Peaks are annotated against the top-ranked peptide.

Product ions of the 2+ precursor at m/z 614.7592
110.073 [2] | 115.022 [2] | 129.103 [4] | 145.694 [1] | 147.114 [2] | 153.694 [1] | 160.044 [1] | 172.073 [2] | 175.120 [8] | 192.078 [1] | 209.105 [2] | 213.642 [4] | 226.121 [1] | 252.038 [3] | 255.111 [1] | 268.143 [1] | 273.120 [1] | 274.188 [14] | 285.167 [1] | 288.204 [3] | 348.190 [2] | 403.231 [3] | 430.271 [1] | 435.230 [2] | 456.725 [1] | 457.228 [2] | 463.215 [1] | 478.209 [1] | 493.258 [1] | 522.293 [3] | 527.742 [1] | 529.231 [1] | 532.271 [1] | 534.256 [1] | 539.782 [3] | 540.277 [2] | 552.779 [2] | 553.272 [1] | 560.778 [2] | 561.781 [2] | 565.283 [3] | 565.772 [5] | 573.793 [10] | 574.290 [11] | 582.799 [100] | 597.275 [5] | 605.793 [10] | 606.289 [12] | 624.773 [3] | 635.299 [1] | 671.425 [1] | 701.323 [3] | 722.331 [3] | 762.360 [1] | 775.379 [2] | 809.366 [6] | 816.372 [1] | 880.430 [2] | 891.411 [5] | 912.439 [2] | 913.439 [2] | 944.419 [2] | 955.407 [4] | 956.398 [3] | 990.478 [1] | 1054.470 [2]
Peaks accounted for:
809.366 → y8
129.103 → y1-H2O
956.398 → y9
722.331 → y7
172.073 → b2
348.190 → y3
147.114 → y1
255.111 → b3-H2O
529.231 → y10^2
273.120 → b3
635.299 → y6
534.256 → y5
463.215 → y4
Sequence: GNTM[+15.9949]SSTADSNK [90%]
Modified residues: oxidation on M4
Chemical formula: C45H77N15O23S
Share of listed intensity explained: 10%
Bonds covered: 9 of 11
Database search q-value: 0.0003
Observed mass: 1227.504 Da
Residues the ladder does not order: G1-N2, S10-N11

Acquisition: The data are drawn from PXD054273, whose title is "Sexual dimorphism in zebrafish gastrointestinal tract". The material is from Danio rerio. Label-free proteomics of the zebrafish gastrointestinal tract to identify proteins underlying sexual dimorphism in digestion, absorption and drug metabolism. Conditions of this sample: material: gastrointestinal tract. Enzyme: trypsin. The mass spectrometer used was Q Exactive HF, with HCD as the fragmentation method.